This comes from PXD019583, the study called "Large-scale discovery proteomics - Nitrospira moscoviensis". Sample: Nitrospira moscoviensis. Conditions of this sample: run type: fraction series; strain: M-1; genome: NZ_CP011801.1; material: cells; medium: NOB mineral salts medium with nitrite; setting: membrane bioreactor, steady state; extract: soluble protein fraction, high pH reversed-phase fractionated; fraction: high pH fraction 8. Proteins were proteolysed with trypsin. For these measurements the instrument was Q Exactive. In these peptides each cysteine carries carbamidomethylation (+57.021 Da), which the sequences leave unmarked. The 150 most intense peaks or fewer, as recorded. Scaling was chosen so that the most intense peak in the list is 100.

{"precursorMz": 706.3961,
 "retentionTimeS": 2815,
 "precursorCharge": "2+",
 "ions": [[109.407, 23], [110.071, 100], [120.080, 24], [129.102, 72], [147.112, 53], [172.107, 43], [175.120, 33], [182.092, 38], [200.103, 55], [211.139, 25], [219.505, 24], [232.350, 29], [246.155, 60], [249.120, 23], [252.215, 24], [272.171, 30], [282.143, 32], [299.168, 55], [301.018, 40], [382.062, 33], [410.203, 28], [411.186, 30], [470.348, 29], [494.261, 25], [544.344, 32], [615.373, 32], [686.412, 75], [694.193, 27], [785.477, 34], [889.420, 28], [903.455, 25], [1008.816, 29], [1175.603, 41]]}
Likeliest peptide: QAVEAQVAAGAGVIK [firm]
Molecular formula: C61H106N18O20; Theoretical neutral mass: 1410.7831 Da; Bonds covered: 7 of 14; Protein match: Putative Imidazolonepropionase (NITMOv2_1037, A0A0K2G946); Taxon: Nitrospira moscoviensis; Measured neutral mass: 1410.778 Da
Marked peaks: 147.112 = y1+ +K; 544.344 = y6+; 615.373 = y7+ +A; 686.412 = y8+ +A; 785.477 = y9+ +V; 200.103 = b2+ +QA; 299.168 = b3+ +V; 129.102 = y1-H2O+; 182.092 = b2-H2O+; 282.143 = b3-NH3+; 410.203 = b4-H2O+; 411.186 = b4-NH3+; 172.107 = a2+